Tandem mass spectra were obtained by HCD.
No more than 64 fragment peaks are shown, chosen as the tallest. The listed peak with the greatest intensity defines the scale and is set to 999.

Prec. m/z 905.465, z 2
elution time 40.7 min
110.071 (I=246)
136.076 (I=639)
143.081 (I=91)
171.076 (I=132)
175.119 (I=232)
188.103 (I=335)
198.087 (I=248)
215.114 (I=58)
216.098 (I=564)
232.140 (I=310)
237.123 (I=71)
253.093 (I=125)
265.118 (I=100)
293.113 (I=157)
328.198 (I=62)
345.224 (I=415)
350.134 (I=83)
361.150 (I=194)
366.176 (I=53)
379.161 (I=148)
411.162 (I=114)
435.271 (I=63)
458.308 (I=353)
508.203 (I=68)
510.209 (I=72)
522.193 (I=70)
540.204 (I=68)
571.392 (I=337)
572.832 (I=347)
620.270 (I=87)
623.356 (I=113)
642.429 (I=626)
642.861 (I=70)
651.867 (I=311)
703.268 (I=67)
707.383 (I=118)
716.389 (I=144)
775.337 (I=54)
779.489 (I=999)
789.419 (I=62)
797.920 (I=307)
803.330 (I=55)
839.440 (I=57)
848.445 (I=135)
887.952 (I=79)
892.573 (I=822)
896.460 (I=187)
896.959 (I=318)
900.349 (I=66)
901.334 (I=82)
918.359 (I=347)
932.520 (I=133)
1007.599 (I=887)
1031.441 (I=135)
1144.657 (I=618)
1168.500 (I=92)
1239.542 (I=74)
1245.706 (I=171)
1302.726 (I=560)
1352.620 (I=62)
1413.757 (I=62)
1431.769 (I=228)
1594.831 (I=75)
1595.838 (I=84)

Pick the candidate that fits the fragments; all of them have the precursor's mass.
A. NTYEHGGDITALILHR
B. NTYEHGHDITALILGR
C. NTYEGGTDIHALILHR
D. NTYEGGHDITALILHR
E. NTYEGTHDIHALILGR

E

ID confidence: confident
Peaks accounted for:
mz,ion
175.119,y1
232.140,y2
345.224,y3
458.308,y4
571.392,y5
642.429,y6
779.489,y7
892.573,y8
1007.599,y9
1144.657,y10
572.832,y10^2
1245.706,y11
623.356,y11^2
1302.726,y12
651.867,y12^2
1431.769,y13
716.389,y13^2
1594.831,y14
797.920,y14^2
848.445,y15^2
216.098,b2
379.161,b3
508.203,b4
803.330,b7
918.359,b8
1031.441,b9
1168.500,b10
1239.542,b11
620.270,b11^2
1352.620,b12
215.114,y2-NH3
328.198,y3-NH3
642.861,y12-H2O^2
1413.757,y13-H2O
707.383,y13-H2O^2
839.440,y15-H2O^2
198.087,b2-H2O
361.150,b3-H2O
900.349,b8-H2O
901.334,b8-NH3
188.103,a2
775.337,a7
896.460,parent-H2O^2
896.959,parent-NH3^2
237.123,TY-CO internal
253.093,HD internal
265.118,TY internal
293.113,YE internal
350.134,YEG internal
366.176,HDI internal
411.162,GTHD internal
435.271,IHAL internal
110.071,imm H
136.076,imm Y
1595.838,y14 isotope